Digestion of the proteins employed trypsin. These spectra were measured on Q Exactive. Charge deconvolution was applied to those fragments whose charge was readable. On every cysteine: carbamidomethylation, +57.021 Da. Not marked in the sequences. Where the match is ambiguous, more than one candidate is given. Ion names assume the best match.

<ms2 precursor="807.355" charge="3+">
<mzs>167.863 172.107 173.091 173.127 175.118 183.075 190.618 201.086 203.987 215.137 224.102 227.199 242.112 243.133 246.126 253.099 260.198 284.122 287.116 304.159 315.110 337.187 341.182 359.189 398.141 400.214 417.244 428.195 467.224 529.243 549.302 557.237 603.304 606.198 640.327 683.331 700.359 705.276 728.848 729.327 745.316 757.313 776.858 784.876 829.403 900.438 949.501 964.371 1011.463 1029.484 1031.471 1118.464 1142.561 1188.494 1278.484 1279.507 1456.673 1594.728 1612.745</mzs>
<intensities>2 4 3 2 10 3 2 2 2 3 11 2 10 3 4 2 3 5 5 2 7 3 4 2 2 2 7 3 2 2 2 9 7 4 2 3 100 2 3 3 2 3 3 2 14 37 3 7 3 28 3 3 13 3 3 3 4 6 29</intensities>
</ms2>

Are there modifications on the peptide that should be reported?
No, there is none to report.

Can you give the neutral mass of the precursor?
2419.043 Da, from (m/z − 1.00728) × 3.

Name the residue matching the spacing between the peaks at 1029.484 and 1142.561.
gap=113.077; residue=leucine or isoleucine (L/I); residue mass=113.084

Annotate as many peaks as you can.
ion	m/z
y1	175.118
y2	304.159
y3	417.244
y5	603.304
y6	700.359
y7	829.403
y8	900.438
y9	1029.484
y10	1142.561
y13	1456.673
y13(2+)	728.848
b4	359.189
b11	964.371
b13	1118.464
b14	1278.484
y3-NH3	400.214
y6-NH3	683.331
y9-H2O	1011.463
b3-H2O	242.112
b4-H2O	341.182
internal EA-CO	173.091
internal EA-H2O	183.075
internal EA	201.086
internal LE-CO	215.137
internal LE	243.133
internal EPG	284.122
internal PGC	315.110
internal PGCL	428.195
internal PGCLE	557.237

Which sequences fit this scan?
- ASTVGSSDSGDPGCLEAEPGELER - very high